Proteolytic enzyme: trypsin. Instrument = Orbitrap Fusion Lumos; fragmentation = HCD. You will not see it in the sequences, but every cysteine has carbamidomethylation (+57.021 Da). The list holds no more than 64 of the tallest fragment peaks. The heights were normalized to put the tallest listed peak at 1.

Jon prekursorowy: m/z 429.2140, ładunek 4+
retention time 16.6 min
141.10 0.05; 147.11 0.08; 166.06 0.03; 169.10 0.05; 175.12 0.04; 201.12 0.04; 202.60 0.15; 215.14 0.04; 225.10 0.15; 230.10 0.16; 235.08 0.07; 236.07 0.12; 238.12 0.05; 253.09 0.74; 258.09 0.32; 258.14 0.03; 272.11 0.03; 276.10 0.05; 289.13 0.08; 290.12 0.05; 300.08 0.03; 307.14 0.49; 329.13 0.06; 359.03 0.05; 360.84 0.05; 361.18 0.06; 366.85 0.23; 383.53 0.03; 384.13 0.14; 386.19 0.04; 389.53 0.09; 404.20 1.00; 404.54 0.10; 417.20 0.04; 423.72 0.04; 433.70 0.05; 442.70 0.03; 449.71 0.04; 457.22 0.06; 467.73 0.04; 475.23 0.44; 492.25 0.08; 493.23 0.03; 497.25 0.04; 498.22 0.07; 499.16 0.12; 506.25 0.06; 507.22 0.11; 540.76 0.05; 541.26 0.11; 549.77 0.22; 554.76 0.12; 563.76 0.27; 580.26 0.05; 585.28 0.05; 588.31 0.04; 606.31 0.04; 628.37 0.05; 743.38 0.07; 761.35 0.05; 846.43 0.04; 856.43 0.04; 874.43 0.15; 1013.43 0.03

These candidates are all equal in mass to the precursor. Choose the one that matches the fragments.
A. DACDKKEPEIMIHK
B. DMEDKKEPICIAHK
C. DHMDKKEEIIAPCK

Answer: C
Matched b and y ions: 1 for A, 1 for B and 14 for C.

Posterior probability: 99%
Interpreted peaks: 404.20 [y3], 253.09 [b2], 307.14 [y2], 475.23 [y4], 258.09 [internal PC], 563.76 [b9 2+], 230.10 [internal PC-CO], 225.10 [a2], 202.60 [y3 2+], 384.13 [b3], 499.16 [b4], 554.76 [b9-H2O 2+], 507.22 [b8 2+], 147.11 [y1], 289.13 [y2-H2O], 498.22 [b8-H2O 2+], 235.08 [b2-H2O], 457.22 [y4-H2O], 329.13 [internal APC], 141.10 [internal AP-CO], 290.12 [y2-NH3], 169.10 [internal AP], 238.12 [y4 2+], 433.70 [b7-H2O 2+], 588.31 [y5], 386.19 [y3-H2O], 442.70 [b7 2+], 258.14 [internal KE], 1013.43 [b8]